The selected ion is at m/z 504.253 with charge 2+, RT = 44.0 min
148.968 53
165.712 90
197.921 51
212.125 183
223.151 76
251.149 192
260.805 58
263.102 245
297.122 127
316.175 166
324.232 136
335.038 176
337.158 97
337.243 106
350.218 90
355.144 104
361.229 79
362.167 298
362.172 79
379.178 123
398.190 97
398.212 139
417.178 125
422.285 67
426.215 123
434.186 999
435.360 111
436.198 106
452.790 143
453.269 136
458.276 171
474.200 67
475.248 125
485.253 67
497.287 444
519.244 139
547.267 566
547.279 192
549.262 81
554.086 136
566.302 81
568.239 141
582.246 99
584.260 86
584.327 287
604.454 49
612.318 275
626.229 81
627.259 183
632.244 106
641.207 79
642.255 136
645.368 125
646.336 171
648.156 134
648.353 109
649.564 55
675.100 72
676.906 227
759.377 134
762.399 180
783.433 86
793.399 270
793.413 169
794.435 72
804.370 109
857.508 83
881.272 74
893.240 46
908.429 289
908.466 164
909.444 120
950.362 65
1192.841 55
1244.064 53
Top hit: VDFVIHFM
Assignment confidence: 99%
Modifications: none; Elemental formula: C49H70N10O11S; Matched intensity: 27%; Bond coverage: 6 of 7; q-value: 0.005; Source protein: Actin-related protein 2/3 complex subunit 4 (Arpc4, P59999); Residues: 132-139; Organism: Mus musculus; Observed mass: 1006.491 Da
Peak assignments: 297.122 is y2, 434.186 is y3, 547.267 is y4, 646.336 is y5, 793.413 is y6, 908.429 is y7, 362.172 is b3, 350.218 is internal VIH, 497.287 is internal FVIH

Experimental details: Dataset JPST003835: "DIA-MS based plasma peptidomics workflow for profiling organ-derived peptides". Taxon: Mus musculus. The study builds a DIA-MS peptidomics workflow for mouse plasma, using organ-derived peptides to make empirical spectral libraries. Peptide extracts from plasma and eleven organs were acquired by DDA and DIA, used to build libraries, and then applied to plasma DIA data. The sample: material: plasma; extract: endogenous peptide extract. No digest: the peptides were measured without adding a protease. Which instrument? timsTOF HT.